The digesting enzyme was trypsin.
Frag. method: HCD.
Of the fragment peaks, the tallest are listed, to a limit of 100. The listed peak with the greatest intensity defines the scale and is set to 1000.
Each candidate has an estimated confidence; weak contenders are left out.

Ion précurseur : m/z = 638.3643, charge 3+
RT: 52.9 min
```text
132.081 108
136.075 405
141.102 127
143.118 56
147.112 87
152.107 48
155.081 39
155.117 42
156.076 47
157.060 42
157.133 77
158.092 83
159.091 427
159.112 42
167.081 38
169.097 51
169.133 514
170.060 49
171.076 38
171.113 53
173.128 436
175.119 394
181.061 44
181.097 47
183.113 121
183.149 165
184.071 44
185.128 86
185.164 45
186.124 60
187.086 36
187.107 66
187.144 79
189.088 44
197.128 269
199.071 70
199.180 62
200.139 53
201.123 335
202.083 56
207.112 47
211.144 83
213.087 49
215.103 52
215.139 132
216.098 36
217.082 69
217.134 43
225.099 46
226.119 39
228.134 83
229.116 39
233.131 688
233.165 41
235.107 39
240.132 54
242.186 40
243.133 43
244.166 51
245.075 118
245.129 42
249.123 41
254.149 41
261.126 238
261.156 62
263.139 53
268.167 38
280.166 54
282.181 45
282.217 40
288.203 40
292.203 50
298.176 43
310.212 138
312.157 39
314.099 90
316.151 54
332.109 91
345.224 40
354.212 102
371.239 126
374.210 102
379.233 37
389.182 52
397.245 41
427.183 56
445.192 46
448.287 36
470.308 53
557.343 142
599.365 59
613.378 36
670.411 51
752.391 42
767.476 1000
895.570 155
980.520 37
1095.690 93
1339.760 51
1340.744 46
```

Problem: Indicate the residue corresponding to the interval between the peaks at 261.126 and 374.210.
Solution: The distance between the peaks is 113.084, which fits the residue mass of leucine or isoleucine (L/I), 113.084.

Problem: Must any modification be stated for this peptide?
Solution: Reportable modification: yes; oxidation on M1.

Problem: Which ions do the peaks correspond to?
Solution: y7 at 767.476; a2 at 233.131; y1 at 175.119; b2-64 at 197.128; b2 at 261.126; y8 at 895.570; y5 at 557.343; b3-64 at 310.212; y3 at 371.239; b3 at 374.210; y3-17 at 354.212; y10 at 1095.690; internal-DES at 332.109; internal-DES-18 at 314.099; y1-17 at 158.092; y3^2 at 186.124; internal-TVD at 316.151; internal-PLS-18 at 280.166; y4 at 470.308; y12 at 1339.760; internal-TVDE at 445.192; internal-PLS at 298.176; internal-PLSV at 397.245; y8^2 at 448.287

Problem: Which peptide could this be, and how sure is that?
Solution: M[+15.9949]LLTVDESLKPLSVPVR (confidence 0.99)

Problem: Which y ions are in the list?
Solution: y1, y3, y4, y5, y7, y8, y10 and y12.

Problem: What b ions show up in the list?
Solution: b2 and b3.